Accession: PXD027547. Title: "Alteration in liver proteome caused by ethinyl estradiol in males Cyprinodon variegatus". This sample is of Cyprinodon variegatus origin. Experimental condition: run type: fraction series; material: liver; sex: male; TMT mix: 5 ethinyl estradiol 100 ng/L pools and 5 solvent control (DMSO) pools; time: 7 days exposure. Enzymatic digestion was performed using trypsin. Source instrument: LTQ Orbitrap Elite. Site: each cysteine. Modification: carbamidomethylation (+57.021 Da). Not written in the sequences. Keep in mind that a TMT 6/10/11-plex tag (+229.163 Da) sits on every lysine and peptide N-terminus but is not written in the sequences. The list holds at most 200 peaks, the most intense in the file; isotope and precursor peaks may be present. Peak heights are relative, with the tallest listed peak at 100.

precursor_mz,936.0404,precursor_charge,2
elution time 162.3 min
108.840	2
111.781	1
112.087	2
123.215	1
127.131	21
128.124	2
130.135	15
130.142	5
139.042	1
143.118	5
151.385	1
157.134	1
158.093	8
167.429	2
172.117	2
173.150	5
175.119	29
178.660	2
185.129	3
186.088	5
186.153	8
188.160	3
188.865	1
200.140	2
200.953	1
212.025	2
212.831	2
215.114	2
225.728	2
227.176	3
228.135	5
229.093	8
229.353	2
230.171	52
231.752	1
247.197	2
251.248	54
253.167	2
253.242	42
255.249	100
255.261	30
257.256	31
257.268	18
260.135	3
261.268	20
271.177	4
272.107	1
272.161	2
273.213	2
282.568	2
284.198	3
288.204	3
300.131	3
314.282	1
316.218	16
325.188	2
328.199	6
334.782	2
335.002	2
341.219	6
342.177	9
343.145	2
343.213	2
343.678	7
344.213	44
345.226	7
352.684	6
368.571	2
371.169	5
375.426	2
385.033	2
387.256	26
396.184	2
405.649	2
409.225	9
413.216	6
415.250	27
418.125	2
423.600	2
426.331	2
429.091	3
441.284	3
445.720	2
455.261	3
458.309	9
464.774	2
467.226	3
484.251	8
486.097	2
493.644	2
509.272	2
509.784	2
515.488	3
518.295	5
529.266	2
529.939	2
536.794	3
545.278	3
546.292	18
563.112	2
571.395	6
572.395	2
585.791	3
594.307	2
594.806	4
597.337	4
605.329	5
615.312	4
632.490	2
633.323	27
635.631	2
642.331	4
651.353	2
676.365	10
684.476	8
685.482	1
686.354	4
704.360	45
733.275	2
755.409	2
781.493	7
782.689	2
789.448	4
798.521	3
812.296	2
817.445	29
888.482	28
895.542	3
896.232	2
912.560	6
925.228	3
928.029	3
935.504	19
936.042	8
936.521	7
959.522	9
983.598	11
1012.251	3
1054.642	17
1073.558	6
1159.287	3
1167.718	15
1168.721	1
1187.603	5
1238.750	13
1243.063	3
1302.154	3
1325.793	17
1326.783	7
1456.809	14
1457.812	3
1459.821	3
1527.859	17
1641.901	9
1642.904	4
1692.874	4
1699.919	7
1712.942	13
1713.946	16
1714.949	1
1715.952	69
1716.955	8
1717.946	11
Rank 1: NAMSALAANNLLLGLR 0.99
Modified residues: only the fixed ones | Chemical formula: C78[13C]4H144N23[15N]O23S | Theoretical neutral mass: 1870.0661 Da | Mass error: +0.1 ppm | Intensity explained: 50% | Bond coverage: 15 of 15 | Protein: Glyoxylate reductase/hydroxypyruvate reductase (A0A3Q2GP95) | Position in protein: 333-348 | Protein's organism: Cyprinodon variegatus | Order not shown by the fragments: none
Peaks accounted for: 175.119 (y1), 288.204 (y2), 345.226 (y3), 458.309 (y4), 571.395 (y5), 684.476 (y6), 798.521 (y7), 912.560 (y8), 983.598 (y9), 1054.642 (y10), 1167.718 (y11), 1238.750 (y12), 1325.793 (y13), 1527.859 (y15), 344.213 (b1), 415.250 (b2), 546.292 (b3), 633.323 (b4), 704.360 (b5), 817.445 (b6), 888.482 (b7), 959.522 (b8), 1073.558 (b9), 1187.603 (b10), 158.093 (y1-NH3), 271.177 (y2-NH3), 328.199 (y3-NH3), 441.284 (y4-NH3), 781.493 (y7-NH3), 895.542 (y8-NH3), 529.266 (b3-NH3), 615.312 (b4-H2O), 686.354 (b5-H2O), 316.218 (a1), 387.256 (a2), 518.295 (a3), 605.329 (a4), 676.365 (a5), 789.448 (a6), 936.042 (precursor²⁺), 157.134 (internal AL-CO), 185.129 (internal AL), 186.088 (internal AN), 200.140 (internal NL-CO), 227.176 (internal LL), 228.135 (internal NL), 229.093 (internal NN), 272.161 (internal SAL), 284.198 (internal LLG), 300.131 (internal ANN), 341.219 (internal NLL), 342.177 (internal NNL), 371.169 (internal AANN), 413.216 (internal ANNL), 455.261 (internal NNLL), 112.087 (R-NH3 immonium), 230.171 (whole tag), 127.131 (reporter), 128.124 (reporter), 130.135 (reporter), 130.142 (reporter), 572.395 (y5 isotope), 685.482 (y6 isotope), 1168.721 (y11 isotope)